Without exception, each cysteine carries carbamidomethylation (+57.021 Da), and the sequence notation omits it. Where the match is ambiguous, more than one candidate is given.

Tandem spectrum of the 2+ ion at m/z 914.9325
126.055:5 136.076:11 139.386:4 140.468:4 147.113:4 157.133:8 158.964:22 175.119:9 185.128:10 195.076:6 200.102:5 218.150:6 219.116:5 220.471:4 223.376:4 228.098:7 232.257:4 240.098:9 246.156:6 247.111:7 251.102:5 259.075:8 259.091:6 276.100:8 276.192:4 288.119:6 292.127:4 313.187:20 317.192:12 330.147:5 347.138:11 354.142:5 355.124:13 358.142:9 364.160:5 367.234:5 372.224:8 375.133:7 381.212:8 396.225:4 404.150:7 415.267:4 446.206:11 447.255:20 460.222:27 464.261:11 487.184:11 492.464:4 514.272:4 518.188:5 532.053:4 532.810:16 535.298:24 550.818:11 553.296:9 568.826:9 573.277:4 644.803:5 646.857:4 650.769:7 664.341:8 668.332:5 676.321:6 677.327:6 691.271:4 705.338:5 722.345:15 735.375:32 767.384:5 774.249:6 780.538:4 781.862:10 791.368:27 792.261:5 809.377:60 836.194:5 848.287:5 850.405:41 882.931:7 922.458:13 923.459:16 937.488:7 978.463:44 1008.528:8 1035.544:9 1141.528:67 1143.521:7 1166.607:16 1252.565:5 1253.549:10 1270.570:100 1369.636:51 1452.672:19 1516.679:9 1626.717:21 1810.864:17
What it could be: {"IAQM[Oxidation]VEYQDAEAFAAR": "99%"}
Molecular formula: C79H121N21O27S
Precursor mass error: +2.3 ppm
Explained intensity: 52%
Bonds covered: 14 of 15
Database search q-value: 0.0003
Observed mass: 1827.850 Da
Residues whose order the peaks leave open: I1-A2
Identified fragments: 175.119 y(1); 246.156 y(2); 317.192 y(3); 464.261 y(4); 535.298 y(5); 664.341 y(6); 735.375 y(7); 850.405 y(8); 978.463 y(9); 1141.528 y(10); 1270.570 y(11); 1369.636 y(12); 1516.679 y(13); 185.128 b(2); 313.187 b(3); 460.222 b(4); 1252.565 y(11)-H2O; 1253.549 y(11)-NH3; 676.321 y(12)-H2O^2; 1452.672 y(13)-CH4SO; 1626.717 y(14)-H2O; 396.225 b(4)-CH4SO; 157.133 a(2); 882.931 prec-CH4SO^2; 200.102 internal AQ; 219.116 internal M[Oxidation]V-CO; 247.111 internal M[Oxidation]V; 276.100 internal QM[Oxidation]; 292.127 internal YQ; 347.138 internal AQM[Oxidation]; 446.206 internal AQM[Oxidation]V; 136.076 immonium Y

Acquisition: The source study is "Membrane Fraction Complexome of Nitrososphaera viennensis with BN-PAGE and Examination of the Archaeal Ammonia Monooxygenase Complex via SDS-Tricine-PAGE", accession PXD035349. The analysed material came from Nitrososphaera viennensis EN76. Sample conditions: strain: EN76; material: membrane fraction; medium: freshwater medium with ammonium chloride and pyruvate; setting: continuous bioreactor culture; extract: n-dodecyl-beta-D-maltoside solubilised membrane proteins, gel bands. Proteins were digested with trypsin. Analysis was carried out on Q Exactive HF. Fragments with a clear isotope pattern were recalculated as singly charged ions.